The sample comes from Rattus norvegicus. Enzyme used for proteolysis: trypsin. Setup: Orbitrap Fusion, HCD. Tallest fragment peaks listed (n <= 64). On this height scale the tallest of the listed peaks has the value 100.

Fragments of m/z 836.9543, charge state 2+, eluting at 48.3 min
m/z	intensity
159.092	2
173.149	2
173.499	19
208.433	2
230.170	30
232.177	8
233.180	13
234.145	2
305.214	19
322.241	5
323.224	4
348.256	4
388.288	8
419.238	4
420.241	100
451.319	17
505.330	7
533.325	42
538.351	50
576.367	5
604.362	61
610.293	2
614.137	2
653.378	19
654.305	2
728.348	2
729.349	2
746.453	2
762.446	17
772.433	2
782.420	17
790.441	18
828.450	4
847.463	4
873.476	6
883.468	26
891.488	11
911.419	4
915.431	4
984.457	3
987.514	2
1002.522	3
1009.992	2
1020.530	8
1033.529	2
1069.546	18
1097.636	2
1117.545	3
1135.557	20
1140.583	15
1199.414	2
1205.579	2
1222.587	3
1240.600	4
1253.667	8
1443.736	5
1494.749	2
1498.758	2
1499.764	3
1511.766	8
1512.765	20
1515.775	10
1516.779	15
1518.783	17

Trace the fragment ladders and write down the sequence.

From precursor m/z 836.9543 and charge 2+, the neutral mass comes to 1671.894 Da.

Start at 19.018 (water plus a proton) and follow the y series from the C-terminus:
y1 451.319: +432.301 = K(+304.21)
y2 538.351: +87.032 = S
y3 653.378: +115.027 = D
y4 782.420: +129.042 = E
y5 883.468: +101.048 = T
y6 1069.546: +186.078 = W
y7 1140.583: +71.037 = A
y8 1253.667: +113.084 = L/I
From the end of the y ladder to the whole peptide (MH+): 419.23 = D with the terminal +304.21

b-ion ladder, read starting at the N-terminus, from a single proton (1.007):
b1 420.241: +419.234 = D with the terminal +304.21
b2 533.325: +113.084 = L/I
b3 604.362: +71.037 = A
b4 790.441: +186.079 = W
b5 891.488: +101.047 = T
b6 1020.530: +129.042 = E
b7 1135.557: +115.027 = D
b8 1222.587: +87.030 = S
MH+ less water exceeds the last b ion by 432.30, corresponding to K(+304.21)

Sequence matched: [TMTpro]-DIAWTEDSK[TMTpro] (theoretical mass 1671.896 Da). The steps do not tell L from I, so the letters chosen there are not shown by the ladders.

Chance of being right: 0.99
Labelled peaks:
420.24	b1
604.36	b3
538.35	y2
533.33	b2
883.47	y5
1135.56	b7
653.38	y3
305.21	tag ion
1069.55	y6
790.44	b4
451.32	y1
762.45	a4
782.42	y4
1140.58	y7
891.49	b5
1253.67	y8
1020.53	b6
505.33	a2
873.48	b5-H2O
576.37	a3
1117.55	b7-H2O
1002.52	b6-H2O
1222.59	b8
159.09	immonium W
772.43	b4-H2O